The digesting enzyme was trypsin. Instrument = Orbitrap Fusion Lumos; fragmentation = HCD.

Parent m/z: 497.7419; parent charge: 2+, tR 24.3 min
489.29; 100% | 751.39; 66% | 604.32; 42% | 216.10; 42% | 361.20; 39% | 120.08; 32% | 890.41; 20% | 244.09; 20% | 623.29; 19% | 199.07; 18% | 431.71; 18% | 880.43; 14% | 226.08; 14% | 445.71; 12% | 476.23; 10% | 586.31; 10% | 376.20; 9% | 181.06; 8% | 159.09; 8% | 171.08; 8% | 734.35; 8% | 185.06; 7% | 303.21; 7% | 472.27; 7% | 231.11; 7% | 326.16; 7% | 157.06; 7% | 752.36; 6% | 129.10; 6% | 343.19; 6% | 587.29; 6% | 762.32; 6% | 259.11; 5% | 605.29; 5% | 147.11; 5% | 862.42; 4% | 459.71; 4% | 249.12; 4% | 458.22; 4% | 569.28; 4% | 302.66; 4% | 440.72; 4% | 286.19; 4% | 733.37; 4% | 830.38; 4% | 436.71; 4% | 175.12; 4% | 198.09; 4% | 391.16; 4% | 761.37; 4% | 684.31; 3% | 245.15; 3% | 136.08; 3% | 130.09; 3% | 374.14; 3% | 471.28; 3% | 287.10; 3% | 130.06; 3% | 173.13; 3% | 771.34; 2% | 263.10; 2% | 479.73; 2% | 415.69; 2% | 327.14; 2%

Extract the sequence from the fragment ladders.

A neutral mass of 993.469 Da follows from the precursor at m/z 497.7419 with charge 2+.

y series, C-terminal residue first, counted from water plus a proton (19.018):
y1 147.11: +128.09 = K
y2 303.21: +156.10 = R
y3 489.29: +186.08 = W
y4 604.32: +115.03 = D
y5 751.39: +147.07 = F
y6 880.43: +129.04 = E
Mass difference, last y ion to MH+: 114.05 = N

Reading the b ions from the N-terminus, with a proton (1.007) as the start:
b2 244.09: +243.08 = maybe D + Q, or E + N, or G + W; order not shown
b3 391.16: +147.07 = F

The peptide comes out as NEFDWRK, calculated mass 993.467 Da.

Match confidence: confident
Fragment annotation: 489.29 (y3), 751.39 (y5), 604.32 (y4), 216.10 (a2), 120.08 (F immonium), 244.09 (b2), 431.71 (y6-H2O++), 880.43 (y6), 226.08 (b2-H2O), 586.31 (y4-H2O), 376.20 (y5++), 159.09 (W immonium), 303.21 (y2), 472.27 (y3-NH3), 129.10 (y1-H2O), 343.19 (int. WR), 587.29 (y4-NH3), 147.11 (y1), 862.42 (y6-H2O), 302.66 (y4++), 440.72 (y6++), 286.19 (y2-NH3), 733.37 (y5-H2O), 391.16 (b3), 130.09 (y1-NH3), 374.14 (b3-NH3), 471.28 (y3-H2O), 263.10 (int. FD), 415.69 (b6-H2O++)